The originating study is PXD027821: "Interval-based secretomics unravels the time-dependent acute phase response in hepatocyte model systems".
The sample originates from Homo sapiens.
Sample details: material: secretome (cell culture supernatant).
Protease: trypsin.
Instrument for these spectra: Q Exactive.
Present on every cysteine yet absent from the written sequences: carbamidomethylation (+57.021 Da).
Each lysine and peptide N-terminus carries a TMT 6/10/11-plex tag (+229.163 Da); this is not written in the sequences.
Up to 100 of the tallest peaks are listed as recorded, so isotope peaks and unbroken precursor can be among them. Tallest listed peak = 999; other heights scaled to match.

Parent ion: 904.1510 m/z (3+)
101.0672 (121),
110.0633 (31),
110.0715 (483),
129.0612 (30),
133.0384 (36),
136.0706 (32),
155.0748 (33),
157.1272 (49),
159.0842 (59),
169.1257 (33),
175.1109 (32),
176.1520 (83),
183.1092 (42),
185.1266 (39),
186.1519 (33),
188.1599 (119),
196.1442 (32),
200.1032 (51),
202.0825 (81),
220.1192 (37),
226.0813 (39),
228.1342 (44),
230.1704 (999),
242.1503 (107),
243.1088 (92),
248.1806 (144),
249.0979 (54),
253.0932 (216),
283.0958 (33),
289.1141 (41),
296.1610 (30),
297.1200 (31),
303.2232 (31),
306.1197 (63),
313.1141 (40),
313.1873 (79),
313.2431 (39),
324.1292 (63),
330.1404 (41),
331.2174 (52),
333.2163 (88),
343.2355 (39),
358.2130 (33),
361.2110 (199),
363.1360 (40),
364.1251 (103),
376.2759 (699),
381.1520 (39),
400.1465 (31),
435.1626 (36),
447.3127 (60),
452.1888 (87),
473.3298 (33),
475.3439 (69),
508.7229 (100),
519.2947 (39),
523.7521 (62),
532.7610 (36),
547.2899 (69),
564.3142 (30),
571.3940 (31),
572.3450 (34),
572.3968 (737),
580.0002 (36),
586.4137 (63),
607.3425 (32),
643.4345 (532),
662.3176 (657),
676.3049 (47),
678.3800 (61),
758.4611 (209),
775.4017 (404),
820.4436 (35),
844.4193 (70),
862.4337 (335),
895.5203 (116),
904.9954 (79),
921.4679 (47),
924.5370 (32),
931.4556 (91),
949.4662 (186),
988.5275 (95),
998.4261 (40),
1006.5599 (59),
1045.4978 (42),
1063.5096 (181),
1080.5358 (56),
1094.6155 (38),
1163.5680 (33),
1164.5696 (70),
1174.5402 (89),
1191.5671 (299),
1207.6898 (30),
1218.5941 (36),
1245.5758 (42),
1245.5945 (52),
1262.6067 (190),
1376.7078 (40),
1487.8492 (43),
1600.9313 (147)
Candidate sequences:
#1 MWDLSSNQAIQIAQHDAPVK | 0.99
Modified residues: only the fixed ones
Explained intensity: 72%
Cleavages seen: 17 of 19
Protein: mRNA export factor RAE1 (RAE1, P78406)
Protein positions: 112-131
Precursor neutral mass: 2709.431 Da
Order taken from the database: I10-Q11, A13-Q14
Labelled peaks:
cleaved tag	230.1704
y3	572.3968
y1	376.2759
b3	662.3176
y4	643.4345
immonium H	110.0715
b4	775.4017
b5	862.4337
b8	1191.5671
HD internal	253.0932
y5	758.4611
b1	361.2110
b9	1262.6067
b6	949.4662
b7	1063.5096
y6	895.5203
IQ internal	242.1503
NQ internal	243.1088
b6-H2O	931.4556
b8-NH3	1174.5402
a1	333.2163
AQHD internal	452.1888
SN internal	202.0825
QAI internal	313.1873
b5-H2O	844.4193
y2	475.3439
b2	547.2899
HDA internal	324.1292
y7-NH3	1006.5599
QA internal	200.1032
a6	921.4679
b9-NH3	1245.5758
b7-H2O	1045.4978
SSN internal	289.1141
SNQ internal	330.1404
a2	519.2947
QHD internal	381.1520
AI internal	185.1266
y8	1094.6155
a8	1163.5680
y9	1207.6898